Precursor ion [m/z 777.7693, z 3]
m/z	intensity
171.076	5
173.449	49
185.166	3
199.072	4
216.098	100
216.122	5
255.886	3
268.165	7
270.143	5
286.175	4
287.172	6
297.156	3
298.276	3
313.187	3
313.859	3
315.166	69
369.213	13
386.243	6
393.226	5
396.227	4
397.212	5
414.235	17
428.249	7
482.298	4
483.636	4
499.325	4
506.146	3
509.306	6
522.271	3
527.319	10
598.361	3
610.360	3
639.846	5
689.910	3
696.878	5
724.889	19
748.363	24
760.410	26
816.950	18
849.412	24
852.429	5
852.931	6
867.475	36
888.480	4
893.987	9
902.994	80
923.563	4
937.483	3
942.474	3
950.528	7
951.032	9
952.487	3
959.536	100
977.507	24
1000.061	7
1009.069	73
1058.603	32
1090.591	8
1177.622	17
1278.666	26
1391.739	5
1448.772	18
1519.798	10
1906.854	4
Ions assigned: 393.226 = y3, 522.271 = y4, 748.363 = y6, 849.412 = y7, 977.507 = y8, 1090.591 = y9, 1177.622 = y10, 1278.666 = y11, 1448.772 = y13, 724.889 = y13++, 1519.798 = y14, 760.410 = y14++, 816.950 = y15++, 867.475 = y16++, 902.994 = y17++, 959.536 = y18++, 1009.069 = y19++, 1058.603 = y20++, 216.098 = b2, 315.166 = b3, 414.235 = b4, 527.319 = b5, 598.361 = b6, 893.987 = y17-H2O++, 950.528 = y18-H2O++, 951.032 = y18-NH3++, 1000.061 = y19-H2O++, 199.072 = b2-NH3, 297.156 = b3-H2O, 396.227 = b4-H2O, 397.212 = b4-NH3, 509.306 = b5-H2O, 287.172 = a3, 386.243 = a4, 499.325 = a5, 268.165 = int(LAT-H2O), 286.175 = int(LAT), 313.187 = int(NVV)
Interpretation: TNVVLATLAGLTSLKTPEEFAR (almost certain)
Explained intensity: 84%
Bond coverage: 16 of 21
Neutral mass: 2330.286 Da

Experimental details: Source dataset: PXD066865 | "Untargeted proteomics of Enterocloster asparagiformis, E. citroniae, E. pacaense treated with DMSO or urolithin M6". The enzyme used for digestion was trypsin. Analysis was carried out on Orbitrap Fusion.